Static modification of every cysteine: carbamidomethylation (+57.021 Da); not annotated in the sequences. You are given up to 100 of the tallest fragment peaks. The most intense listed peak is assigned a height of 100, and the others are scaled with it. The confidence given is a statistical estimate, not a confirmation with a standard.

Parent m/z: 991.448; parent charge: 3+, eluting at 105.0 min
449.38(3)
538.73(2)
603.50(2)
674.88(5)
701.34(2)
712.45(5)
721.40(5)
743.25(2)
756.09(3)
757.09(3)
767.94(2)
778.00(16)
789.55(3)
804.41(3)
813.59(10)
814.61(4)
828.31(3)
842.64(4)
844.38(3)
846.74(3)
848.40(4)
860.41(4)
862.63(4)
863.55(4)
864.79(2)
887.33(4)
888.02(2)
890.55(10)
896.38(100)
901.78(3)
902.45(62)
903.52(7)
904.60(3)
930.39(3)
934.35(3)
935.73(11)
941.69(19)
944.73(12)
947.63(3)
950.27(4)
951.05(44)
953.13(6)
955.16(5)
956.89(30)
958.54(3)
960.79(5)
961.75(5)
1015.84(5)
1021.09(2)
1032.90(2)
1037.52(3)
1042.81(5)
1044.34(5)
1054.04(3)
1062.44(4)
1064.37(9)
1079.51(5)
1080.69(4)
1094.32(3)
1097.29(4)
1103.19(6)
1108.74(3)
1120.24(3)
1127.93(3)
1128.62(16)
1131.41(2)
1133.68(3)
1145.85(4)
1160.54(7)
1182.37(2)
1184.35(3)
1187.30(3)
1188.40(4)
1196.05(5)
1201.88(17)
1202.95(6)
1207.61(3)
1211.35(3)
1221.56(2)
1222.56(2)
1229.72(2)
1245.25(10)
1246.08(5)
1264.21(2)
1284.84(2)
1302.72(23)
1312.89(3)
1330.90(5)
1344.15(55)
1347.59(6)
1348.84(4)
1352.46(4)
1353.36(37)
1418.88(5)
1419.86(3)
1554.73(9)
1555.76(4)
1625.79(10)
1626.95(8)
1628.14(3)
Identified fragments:
mz,ion
1347.59,y11
1103.19,y19^2
1196.05,y20^2
1554.73,b13
778.00,b13^2
1625.79,b14
813.59,b14^2
1201.88,b20^2
1245.25,b21^2
902.45,b23^3
956.89,b24^3
828.31,y7-H2O
1064.37,b9-H2O or b18^2
1555.76,b13+i
1626.95,b14+i
Shortlist:
1. DFFATWCGPCKAIAPKFEQFSNTYS 90%
Modifications: only the fixed ones; Cleavages seen: 8 of 24; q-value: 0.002; Source protein: Thioredoxin-1 (trx1, O14463); Residues: 24-48; Observed mass: 2971.322 Da; Residues whose order the peaks leave open: D1-T5, C7-I13, P15-F20, N22-T23

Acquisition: The sample material stems from Schizosaccharomyces pombe OY26. Proteolytic enzyme: Asp-N. Precursors were fragmented using CID; instrument: LTQ Orbitrap Elite. Low-resolution MS/MS; allow 0.5 m/z on fragment masses.